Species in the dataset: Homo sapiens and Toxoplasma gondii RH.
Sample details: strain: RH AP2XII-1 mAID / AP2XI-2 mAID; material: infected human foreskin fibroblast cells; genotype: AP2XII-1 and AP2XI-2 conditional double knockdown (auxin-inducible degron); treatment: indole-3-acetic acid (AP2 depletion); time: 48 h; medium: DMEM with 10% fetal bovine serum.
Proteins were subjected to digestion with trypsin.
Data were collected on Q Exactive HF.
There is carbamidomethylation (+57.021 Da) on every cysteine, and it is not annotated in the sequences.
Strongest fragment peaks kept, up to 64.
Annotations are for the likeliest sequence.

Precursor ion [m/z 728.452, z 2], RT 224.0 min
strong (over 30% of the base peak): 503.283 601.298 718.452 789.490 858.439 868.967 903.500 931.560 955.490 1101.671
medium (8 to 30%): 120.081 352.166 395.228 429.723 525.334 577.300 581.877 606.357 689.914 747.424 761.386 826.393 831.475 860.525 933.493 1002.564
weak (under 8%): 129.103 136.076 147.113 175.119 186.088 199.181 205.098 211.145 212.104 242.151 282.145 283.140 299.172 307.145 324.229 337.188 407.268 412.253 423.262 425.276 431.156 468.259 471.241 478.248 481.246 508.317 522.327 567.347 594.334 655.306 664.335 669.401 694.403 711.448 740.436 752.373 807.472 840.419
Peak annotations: y6 = 718.452, y9 = 931.560, y7 = 789.490, y11 = 1101.671, y8 = 860.525, immonium F = 120.081, y3 = 395.228, y12-H2O++ = 606.357, b5 = 525.334, y4 = 508.317, a2 = 199.181, internal IQG = 299.172, b4 = 412.253, y1-H2O = 129.103, internal PLIT = 425.276, y1 = 147.113, internal PLI = 324.229, internal GLA = 242.151
Interpretation: LIQGLAAAPLITFK (0.99)
PTMs: none | Calculated mass: 1454.8861 Da | Intensity explained: 30% | Bond coverage: 9 of 13 | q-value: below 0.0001 | Protein's organism: Toxoplasma gondii | Neutral mass: 1454.889 Da
Apparently also in the isolation window: IGPNAVYAFVLYK [z=2] - y3 = 423.262, y4 = 522.327, y5 = 669.401, y6 = 740.436, y7 = 903.500, y8 = 1002.564